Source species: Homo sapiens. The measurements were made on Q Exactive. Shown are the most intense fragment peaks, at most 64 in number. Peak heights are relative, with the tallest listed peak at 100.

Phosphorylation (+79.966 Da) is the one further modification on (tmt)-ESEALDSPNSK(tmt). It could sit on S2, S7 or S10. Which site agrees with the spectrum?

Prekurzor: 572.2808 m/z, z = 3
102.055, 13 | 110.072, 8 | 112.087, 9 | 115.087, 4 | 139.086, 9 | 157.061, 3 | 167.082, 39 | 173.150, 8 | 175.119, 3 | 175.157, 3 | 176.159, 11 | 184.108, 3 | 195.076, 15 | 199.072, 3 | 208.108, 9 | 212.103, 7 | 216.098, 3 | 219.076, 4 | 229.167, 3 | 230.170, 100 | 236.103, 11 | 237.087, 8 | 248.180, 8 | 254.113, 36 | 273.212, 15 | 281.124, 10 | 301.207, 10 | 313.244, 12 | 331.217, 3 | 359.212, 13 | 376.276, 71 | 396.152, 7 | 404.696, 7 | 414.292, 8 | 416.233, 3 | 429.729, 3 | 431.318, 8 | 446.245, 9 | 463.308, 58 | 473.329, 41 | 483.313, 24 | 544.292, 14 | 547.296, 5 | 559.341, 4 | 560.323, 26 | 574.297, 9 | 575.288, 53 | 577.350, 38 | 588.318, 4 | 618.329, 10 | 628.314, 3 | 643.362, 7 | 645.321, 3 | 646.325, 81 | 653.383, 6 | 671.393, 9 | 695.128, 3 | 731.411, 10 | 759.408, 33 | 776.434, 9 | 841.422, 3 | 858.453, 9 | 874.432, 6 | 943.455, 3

When tested against y2 at 463.308 and y3 at 577.350, the placement at S7 holds and the placement at S10 does not. The ions b3 at 575.288, b4 at 646.325 and b5 at 759.408 fit S7 and not S2. The modification is on S7: (tmt)-ESEALDS(ph)PNSK(tmt).

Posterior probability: 99%
Identified fragments: immonium E = 102.055; internal-PN-CO = 184.108; internal-PN = 212.103; intact tag = 230.170; a1 = 331.217; b1 = 359.212; y1 = 376.276; y6-H3PO4 2+ = 429.729; b2 = 446.245; y2 = 463.308; a3 = 547.296; y3-H2O = 559.341; y3-NH3 = 560.323; b3 = 575.288; y3 = 577.350; a4 = 618.329; b4-H2O = 628.314; b4 = 646.325; a5 = 731.411; b5 = 759.408; y6-H3PO4 = 858.453; b6 = 874.432; b7-H3PO4 = 943.455